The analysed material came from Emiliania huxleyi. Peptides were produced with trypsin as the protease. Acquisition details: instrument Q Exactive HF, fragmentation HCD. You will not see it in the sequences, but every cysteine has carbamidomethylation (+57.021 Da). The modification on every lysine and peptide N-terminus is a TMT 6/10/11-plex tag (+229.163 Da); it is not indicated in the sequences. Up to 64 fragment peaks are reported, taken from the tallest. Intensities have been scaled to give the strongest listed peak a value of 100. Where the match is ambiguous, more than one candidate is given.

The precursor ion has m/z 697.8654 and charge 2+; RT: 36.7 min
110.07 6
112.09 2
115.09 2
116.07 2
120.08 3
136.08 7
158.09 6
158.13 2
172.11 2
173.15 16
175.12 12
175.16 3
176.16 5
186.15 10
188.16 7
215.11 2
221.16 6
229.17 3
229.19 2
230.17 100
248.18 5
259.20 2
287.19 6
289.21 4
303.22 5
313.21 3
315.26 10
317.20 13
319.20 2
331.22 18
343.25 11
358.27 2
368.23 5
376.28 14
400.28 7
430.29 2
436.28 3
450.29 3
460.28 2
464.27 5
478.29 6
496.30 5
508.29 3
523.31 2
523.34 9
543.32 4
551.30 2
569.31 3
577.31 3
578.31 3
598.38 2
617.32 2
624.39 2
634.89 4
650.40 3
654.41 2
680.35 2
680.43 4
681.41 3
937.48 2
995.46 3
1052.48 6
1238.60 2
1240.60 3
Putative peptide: LGPTGGGGSSYGR 90%
Share of listed intensity explained: 42%; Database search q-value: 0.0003
Fragment matches: 112.09 [immonium R-NH3], 136.08 [immonium Y], 158.09 [y1-NH3], 175.12 [y1], 215.11 [y2-NH3], 230.17 [intact tag], 315.26 [a1], 343.25 [b1], 400.28 [b2], 598.38 [b4], 995.46 [y11], 1052.48 [y12]